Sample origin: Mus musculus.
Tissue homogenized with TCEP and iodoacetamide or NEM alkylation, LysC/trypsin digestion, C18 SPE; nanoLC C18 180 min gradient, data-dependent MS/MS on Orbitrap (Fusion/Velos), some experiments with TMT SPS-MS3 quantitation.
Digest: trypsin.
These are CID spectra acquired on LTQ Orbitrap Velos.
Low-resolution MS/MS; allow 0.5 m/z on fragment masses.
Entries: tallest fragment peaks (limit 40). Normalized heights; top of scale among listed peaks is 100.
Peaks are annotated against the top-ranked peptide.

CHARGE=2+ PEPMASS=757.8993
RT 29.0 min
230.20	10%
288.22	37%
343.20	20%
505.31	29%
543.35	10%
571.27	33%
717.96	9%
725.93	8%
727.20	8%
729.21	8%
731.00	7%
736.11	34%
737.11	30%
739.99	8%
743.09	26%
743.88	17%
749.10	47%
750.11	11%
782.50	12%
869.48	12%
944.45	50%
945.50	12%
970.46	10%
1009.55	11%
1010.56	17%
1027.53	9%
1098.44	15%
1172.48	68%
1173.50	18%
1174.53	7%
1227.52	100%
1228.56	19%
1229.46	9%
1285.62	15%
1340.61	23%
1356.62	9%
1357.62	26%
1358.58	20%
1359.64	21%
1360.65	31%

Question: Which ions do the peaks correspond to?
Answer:
288.22 → y2 +IR
944.45 → y9
1172.48 → y10 +C(+125.05)
343.20 → b1 +(+229.16)-L
571.27 → b2 +C(+125.05)
782.50 → b4 +PN
869.48 → b5 +S
970.46 → b6 +T
1027.53 → b7 +G
1098.44 → b8 +A
1227.52 → b9 +E
1340.61 → b10 +I
1009.55 → b7-H2O
543.35 → a2
749.10 → p-H2O++
945.50 → y9 isotope
1173.50 → y10 isotope
1228.56 → b9 isotope

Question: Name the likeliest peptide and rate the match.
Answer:
- (+229.16)-LC(+125.05)PNSTGAEIR	0.99

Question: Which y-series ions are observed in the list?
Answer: y2, y9 and y10.

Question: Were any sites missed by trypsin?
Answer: Zero.

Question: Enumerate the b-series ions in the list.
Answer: b1, b2, b4, b5, b6, b7, b8, b9 and b10.